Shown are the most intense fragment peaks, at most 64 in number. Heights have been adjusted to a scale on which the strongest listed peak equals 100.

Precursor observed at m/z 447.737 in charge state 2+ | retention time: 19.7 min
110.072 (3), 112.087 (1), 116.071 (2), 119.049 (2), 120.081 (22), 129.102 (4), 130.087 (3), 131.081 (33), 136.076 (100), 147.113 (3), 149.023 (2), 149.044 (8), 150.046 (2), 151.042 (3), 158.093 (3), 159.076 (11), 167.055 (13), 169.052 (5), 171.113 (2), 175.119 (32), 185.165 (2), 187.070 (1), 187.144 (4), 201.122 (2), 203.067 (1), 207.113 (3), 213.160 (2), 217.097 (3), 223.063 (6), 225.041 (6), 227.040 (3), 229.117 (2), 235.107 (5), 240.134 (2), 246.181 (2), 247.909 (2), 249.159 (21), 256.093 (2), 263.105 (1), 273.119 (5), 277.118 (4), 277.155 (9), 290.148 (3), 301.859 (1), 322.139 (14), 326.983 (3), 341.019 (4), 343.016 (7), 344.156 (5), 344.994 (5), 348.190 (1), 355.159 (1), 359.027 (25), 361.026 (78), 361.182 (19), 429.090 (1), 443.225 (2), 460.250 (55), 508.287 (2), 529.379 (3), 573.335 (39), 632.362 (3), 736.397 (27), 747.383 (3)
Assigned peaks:
mz,ion
136.076,imm Y
460.250,y4
573.335,y5
131.081,a2
175.119,y1
736.397,y6
249.159,internal-YL-28
361.182,y3
322.139,b3
159.076,b2
277.155,internal-YL
273.119,y2-17
344.156,y3-17
235.107,internal-AY
207.113,internal-AY-28
158.093,y1-17
290.148,y2
213.160,internal-LV
443.225,y4-17
185.165,internal-LV-28
171.113,internal-VA
348.190,internal-AYL
112.087,imm R-17
187.070,internal-AD
Interpretation: SAYLVADR
How sure: 99%
Elemental formula: C39H63N11O13 | Calculated mass: 893.4607 Da | Share of listed intensity explained: 62% | Bonds covered: 6 of 7 | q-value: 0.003 | Termini: one end was not made by the enzyme | Residues whose order the peaks leave open: S1-A2

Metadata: Cleaved with trypsin. Instrument = Q Exactive; fragmentation = HCD.